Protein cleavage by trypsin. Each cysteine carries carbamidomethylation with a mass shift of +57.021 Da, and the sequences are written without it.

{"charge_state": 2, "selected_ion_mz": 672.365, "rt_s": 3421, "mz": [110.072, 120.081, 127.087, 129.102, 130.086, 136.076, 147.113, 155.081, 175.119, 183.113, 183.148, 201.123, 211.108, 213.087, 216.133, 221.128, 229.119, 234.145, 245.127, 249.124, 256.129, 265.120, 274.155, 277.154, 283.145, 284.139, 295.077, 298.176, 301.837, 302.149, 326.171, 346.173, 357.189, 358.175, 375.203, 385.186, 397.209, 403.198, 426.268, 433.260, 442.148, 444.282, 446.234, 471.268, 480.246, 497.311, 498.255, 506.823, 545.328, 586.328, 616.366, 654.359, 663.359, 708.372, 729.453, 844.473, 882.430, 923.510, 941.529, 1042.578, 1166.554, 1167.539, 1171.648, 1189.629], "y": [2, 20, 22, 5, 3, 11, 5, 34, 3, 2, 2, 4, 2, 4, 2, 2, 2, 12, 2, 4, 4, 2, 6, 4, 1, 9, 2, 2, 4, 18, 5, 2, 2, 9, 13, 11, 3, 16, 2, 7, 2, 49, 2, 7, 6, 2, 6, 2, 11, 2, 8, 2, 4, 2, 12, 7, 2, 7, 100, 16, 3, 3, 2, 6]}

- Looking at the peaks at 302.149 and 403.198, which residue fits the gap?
  The interval measures 101.049 and matches threonine (T), residue mass 101.048.

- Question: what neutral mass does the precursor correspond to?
  M = (m/z − 1.00728) × 2 = 1342.715 Da.

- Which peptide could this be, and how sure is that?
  {"GPFTPDLATPISK": "near certain, 99%"}

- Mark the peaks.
  120.081 Imm-F | 127.087 a2 | 129.102 y1-H2O | 130.086 y1-NH3 | 147.113 y1 | 155.081 b2 | 183.113 int(IS-H2O) | 201.123 int(IS) | 213.087 int(PD) | 216.133 y2-H2O | 221.128 int(FT-CO) | 229.119 int(DL) | 234.145 y2 | 245.127 int(PF) | 249.124 int(FT) | 274.155 a3 | 284.139 b3-H2O | 298.176 int(PIS) | 302.149 b3 | 326.171 int(PDL) | 375.203 a4 | 385.186 b4-H2O | 397.209 int(PDLA) | 403.198 b4 | 426.268 y4-H2O | 444.282 y4 | 471.268 y9^2 | 498.255 int(PDLAT) | 545.328 y5 | 616.366 y6 | 663.359 prec-H2O^2 | 729.453 y7 | 844.473 y8 | 882.430 b9-H2O | 941.529 y9 | 1042.578 y10